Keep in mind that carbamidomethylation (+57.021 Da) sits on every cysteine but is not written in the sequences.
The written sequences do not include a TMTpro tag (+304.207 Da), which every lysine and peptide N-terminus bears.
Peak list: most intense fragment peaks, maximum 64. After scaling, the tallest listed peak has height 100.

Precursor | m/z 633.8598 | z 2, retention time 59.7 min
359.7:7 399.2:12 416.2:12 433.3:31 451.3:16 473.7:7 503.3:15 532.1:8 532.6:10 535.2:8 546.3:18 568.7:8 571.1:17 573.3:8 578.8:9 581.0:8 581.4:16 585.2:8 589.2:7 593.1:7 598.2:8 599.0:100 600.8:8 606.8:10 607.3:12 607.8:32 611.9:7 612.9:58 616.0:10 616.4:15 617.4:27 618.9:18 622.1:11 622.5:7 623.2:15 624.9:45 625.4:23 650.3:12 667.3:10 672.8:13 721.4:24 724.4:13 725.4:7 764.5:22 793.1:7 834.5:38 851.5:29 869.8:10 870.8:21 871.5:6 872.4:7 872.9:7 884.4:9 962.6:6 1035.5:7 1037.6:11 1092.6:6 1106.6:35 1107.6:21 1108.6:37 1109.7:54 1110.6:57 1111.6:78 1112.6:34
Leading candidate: QLAFSPSGR
Estimated probability: 0.99
PTMs: only the fixed ones
Molecular formula: C50[13C]7H92N14[15N]2O16
Theoretical neutral mass: 1265.7053 Da
Precursor error: -0.2 ppm
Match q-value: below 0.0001
Protein: 3-carboxymuconate cyclase (KY5_7795c, A0A291QMX2)
Measured neutral mass: 1265.705 Da
Residues the ladder does not order: P6-S7
Fragment ions:
precursor-H2O^2 624.9
y8 834.5
b1 433.3
b5 851.5
b3 617.4
y7 721.4
b4 764.5
b2 546.3
y5 503.3
y4-NH3 399.2
y6 650.3
y4 416.2
b7 1035.5
b8 1092.6

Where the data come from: Sample from Streptomyces formicae. Proteolytic enzyme: trypsin. Fragment spectra were generated by CID and measured on Orbitrap Eclipse. MS2 resolution: low (0.5 m/z tolerance).